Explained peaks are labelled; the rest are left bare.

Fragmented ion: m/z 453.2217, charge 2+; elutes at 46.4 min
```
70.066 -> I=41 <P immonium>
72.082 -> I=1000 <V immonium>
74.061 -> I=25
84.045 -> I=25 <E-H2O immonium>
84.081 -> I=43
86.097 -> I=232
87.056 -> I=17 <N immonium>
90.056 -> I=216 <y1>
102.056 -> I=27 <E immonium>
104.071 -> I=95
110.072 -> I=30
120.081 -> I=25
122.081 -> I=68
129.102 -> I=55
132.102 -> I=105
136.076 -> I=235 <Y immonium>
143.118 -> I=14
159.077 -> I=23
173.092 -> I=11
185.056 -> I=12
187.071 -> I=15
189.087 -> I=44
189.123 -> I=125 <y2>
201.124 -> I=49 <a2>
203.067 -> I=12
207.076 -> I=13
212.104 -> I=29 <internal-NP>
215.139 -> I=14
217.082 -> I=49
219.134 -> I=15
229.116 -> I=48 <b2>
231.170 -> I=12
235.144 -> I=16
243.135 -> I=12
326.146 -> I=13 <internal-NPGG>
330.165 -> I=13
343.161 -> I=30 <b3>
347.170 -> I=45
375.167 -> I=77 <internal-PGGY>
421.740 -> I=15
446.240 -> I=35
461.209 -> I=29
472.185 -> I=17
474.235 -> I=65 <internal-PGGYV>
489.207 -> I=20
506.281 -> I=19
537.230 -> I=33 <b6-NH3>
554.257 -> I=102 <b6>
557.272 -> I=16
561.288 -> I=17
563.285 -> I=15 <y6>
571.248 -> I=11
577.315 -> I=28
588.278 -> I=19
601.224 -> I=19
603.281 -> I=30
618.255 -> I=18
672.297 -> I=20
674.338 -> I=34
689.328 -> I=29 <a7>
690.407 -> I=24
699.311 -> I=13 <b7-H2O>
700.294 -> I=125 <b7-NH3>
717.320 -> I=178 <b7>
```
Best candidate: VENPGGYVA (0.98)
Modified residues: none | Calculated monoisotopic mass: 904.4290 Da | Precursor error: -0.2 ppm | Backbone bonds with an ion: 5 of 8 | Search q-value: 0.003 | Protein match: Transferrin receptor protein 1 (TFRC, P02786) | Location: 213-221 | Neutral mass: 904.429 Da | Stretches of unproven order: V1-E2, P4-G6

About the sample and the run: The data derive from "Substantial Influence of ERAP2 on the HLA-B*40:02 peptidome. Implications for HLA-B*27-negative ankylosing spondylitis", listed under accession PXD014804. Sample from Homo sapiens. The study asks how the aminopeptidase ERAP2 shapes the peptide repertoire presented by HLA-B*40:02, an MHC class I allele linked to ankylosing spondylitis. HLA-B*40:02-bound peptides from wild-type and CRISPR ERAP2-knockout C1R-B*40:02 transfectant cells were compared by label-free quantitative LC-MS/MS, with three independent preparations per cell line. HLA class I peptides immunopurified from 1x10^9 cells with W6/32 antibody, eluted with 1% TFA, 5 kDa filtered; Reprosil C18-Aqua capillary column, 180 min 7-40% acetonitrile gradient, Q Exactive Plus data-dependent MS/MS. Sample details: strain: HMy2.C1R transfected with HLA-B*40:02; material: B lymphoblastoid cells; extract: HLA class I-bound peptides (W6/32 immunoaffinity, acid elution). Digestion enzyme: none used. Fragmentation mode: HCD.